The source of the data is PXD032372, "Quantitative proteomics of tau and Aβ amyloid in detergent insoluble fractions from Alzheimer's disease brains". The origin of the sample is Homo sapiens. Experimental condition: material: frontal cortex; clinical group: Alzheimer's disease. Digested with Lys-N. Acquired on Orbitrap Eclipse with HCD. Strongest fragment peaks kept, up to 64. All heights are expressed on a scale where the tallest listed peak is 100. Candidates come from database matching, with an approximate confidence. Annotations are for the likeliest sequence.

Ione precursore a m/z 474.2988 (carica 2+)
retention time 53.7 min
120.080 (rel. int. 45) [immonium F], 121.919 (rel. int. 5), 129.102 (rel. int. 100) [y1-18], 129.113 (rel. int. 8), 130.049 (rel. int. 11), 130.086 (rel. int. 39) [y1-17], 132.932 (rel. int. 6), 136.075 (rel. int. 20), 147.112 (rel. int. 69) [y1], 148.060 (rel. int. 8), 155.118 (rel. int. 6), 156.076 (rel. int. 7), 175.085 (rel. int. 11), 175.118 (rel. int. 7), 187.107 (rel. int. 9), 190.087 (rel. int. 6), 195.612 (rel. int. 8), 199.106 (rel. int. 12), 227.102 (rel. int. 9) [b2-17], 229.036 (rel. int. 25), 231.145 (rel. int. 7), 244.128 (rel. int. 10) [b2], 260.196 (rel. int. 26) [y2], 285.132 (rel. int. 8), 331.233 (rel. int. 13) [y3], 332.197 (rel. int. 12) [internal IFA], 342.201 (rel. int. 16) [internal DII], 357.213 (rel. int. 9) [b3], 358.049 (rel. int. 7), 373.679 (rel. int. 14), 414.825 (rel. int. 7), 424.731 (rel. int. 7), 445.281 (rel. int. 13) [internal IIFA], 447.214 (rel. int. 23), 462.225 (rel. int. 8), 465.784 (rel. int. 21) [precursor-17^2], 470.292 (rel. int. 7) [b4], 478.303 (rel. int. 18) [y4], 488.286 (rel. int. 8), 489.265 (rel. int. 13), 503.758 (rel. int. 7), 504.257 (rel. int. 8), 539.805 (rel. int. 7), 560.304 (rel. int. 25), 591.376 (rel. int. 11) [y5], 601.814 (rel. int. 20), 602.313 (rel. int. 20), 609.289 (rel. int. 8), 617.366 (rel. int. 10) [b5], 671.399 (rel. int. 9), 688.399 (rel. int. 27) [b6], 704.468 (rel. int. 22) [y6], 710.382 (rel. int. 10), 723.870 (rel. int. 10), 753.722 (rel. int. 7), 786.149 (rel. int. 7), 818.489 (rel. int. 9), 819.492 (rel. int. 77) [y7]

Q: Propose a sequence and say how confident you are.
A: KDIIFAIK - 0.99

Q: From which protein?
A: Pyruvate dehydrogenase E1 component subunit beta, mitochondrial (PDHB, P11177), residues 347 to 354.

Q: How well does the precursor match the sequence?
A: Calculated m/z: 474.2999; error: -2.2 ppm.

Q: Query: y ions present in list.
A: y1, y2, y3, y4, y5, y6 and y7.

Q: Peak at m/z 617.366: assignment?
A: Peak m/z 617.366 -> b5: the first 5 residues (KDIIF), charge 1+.